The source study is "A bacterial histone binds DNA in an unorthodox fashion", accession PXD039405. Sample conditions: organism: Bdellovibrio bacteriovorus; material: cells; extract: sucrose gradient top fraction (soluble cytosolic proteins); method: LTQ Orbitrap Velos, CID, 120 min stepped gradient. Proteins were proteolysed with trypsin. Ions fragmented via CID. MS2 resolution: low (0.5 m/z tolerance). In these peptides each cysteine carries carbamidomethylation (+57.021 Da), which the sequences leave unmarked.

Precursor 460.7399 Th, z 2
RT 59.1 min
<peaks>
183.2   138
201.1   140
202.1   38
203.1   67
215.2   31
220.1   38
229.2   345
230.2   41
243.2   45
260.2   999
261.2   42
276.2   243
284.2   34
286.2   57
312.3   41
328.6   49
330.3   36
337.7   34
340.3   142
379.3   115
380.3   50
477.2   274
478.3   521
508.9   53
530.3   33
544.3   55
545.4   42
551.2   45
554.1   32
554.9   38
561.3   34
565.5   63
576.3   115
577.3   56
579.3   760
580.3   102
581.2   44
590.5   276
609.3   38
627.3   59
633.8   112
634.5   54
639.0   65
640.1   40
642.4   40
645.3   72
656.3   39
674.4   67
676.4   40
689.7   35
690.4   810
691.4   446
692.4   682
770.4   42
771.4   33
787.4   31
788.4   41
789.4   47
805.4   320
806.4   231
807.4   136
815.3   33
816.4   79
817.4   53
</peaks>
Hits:
1. LDLTSDTR (firm)
Mods: none; Chemical formula: C37H65N11O16; Monoisotopic mass: 919.4611 Da; Precursor error: +4.5 ppm; Intensity explained: 36%; Backbone bonds with an ion: 6 of 7; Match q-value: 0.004; From protein: Uncharacterized protein (B9G79_17225, A0A1Z3NDP5); Taxon: Bdellovibrio bacteriovorus
Matched peaks:
y2	276.2
y4	478.3
y5	579.3
y6	692.4
y7	807.4
b2	229.2
b5	530.3
b6	645.3
y5-H2O	561.3
y6-H2O	674.4
y7-H2O	789.4
b6-H2O	627.3
a2	201.1
y5 iso1	580.3